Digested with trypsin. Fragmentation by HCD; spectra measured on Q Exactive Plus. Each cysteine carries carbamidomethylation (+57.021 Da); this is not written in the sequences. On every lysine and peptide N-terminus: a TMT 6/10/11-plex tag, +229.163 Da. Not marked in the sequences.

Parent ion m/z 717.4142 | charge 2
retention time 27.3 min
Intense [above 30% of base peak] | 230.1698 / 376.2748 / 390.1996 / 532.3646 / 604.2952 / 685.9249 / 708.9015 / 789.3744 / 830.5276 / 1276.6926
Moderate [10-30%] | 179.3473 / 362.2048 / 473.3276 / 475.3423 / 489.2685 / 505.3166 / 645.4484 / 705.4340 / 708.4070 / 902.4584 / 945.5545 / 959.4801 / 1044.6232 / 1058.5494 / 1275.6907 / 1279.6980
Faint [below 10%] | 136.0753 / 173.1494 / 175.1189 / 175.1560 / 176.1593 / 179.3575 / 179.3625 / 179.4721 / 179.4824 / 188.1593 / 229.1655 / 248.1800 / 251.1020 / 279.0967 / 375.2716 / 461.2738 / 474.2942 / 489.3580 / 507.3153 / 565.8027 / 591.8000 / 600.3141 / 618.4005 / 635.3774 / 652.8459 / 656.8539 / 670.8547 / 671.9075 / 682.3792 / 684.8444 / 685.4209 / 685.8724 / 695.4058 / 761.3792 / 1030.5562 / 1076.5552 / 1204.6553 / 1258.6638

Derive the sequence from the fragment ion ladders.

The precursor at m/z 717.4142 with charge 2+ has a neutral mass of 1432.814 Da.

y ladder (C-terminus first), start = water + proton (19.018):
y1 376.2748: +357.2570 = K(+229.16)
y2 475.3423: +99.0675 = V
y3 532.3646: +57.0223 = G
y4 645.4484: +113.0838 = L/I
y6 830.5276: +185.0792 = a gap (could be A + N, or G + Q, in either order)
y7 945.5545: +115.0269 = D
y8 1044.6232: +99.0687 = V
Last y ion to MH+: 389.20 = C(+57.02) with the terminal +229.16

b ladder as read from the N-terminus, with a proton (1.007) as the base:
b1 390.1996: +389.1923 = C(+57.02) with the terminal +229.16
b2 489.2685: +99.0689 = V
b3 604.2952: +115.0267 = D
b5 789.3744: +185.0792 = a gap (could be A + N, or G + Q, in either order)
b6 902.4584: +113.0840 = L/I
b7 959.4801: +57.0217 = G
b8 1058.5494: +99.0693 = V
Spacing between the final b ion and MH+ minus water: 357.26 = K(+229.16)

Reading, N- to C-terminus: CVD(185.0792 Da)LGVK (unresolved stretches are given as masses). L stands for leucine or isoleucine, which have the same mass.

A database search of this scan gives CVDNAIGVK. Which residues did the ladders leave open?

185.0792: NA, 185.080 by calculation
The whole peptide comes to 1432.811 Da, against 1432.814 measured.

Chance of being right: 99%
Peak identities:
| m/z | ion |
|---|---|
| 376.2748 | y1 |
| 230.1698 | intact tag |
| 604.2952 | b3 |
| 532.3646 | y3 |
| 830.5276 | y6 |
| 390.1996 | b1 |
| 708.9015 | precursor-NH3++ |
| 789.3744 | b5 |
| 902.4584 | b6 |
| 645.4484 | y4 |
| 1058.5494 | b8 |
| 945.5545 | y7 |
| 489.2685 | b2 |
| 959.4801 | b7 |
| 708.4070 | precursor-H2O++ |
| 1044.6232 | y8 |
| 362.2048 | a1 |
| 475.3423 | y2 |
| 461.2738 | a2 |
| 761.3792 | a5 |
| 1030.5562 | a8 |